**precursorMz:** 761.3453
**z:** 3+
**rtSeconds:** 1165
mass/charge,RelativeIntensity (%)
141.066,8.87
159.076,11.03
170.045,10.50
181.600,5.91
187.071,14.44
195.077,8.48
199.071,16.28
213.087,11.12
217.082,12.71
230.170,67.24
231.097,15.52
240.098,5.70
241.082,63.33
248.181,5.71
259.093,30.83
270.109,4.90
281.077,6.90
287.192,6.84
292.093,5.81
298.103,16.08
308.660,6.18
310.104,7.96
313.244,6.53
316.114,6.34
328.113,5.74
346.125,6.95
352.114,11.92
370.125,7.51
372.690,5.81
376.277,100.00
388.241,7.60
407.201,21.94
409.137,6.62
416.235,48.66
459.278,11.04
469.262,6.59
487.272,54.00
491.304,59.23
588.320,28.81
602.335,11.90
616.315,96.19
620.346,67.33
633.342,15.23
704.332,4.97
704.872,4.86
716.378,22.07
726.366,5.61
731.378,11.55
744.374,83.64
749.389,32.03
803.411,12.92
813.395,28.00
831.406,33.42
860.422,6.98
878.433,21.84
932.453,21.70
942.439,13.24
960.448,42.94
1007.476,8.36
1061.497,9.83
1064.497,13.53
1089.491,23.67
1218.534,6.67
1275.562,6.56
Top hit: [+229.1629]-GEAEQSEEEGEEEEDK[+229.1629]
Assignment confidence: 0.99
Modifications: a TMT 6/10/11-plex tag on the N-terminus and a TMT 6/10/11-plex tag on K16 | Elemental formula: C86[13C]8H146N20[15N]2O43 | Backbone bonds with an ion: 15 of 15 | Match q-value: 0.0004 | Organism: Rattus norvegicus | Residues whose order the peaks leave open: none
Annotation: internal EG-CO at 159.08; internal EG at 187.07; internal SE-H2O at 199.07; internal SE at 217.08; intact tag at 230.17; internal EE-CO at 231.10; internal EE-H2O at 241.08; internal EE at 259.09; b1 at 287.19; internal EEG-H2O at 298.10; internal EEG at 316.11; internal SEE-H2O at 328.11; internal SEE at 346.13; y1 at 376.28; a2 at 388.24; b2 at 416.24; a3 at 459.28; b3-H2O at 469.26; b3 at 487.27; y2 at 491.30; a4 at 588.32; y3-H2O at 602.34; b4 at 616.32; y3 at 620.35; a5 at 716.38; b5-H2O at 726.37; y4-H2O at 731.38; b5 at 744.37; y4 at 749.39; a6 at 803.41; b6-H2O at 813.40; b6 at 831.41; y5-H2O at 860.42; y5 at 878.43; a7 at 932.45; b7-H2O at 942.44; b7 at 960.45; y6 at 1007.48; a8 at 1061.50; y7 at 1064.50; b8 at 1089.49; b9 at 1218.53; b10 at 1275.56

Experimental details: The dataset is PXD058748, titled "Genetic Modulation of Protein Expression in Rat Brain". organism=Rattus norvegicus. Sample conditions: material: whole brain. The protease here was trypsin. Spectra were recorded on Orbitrap Fusion using HCD fragmentation.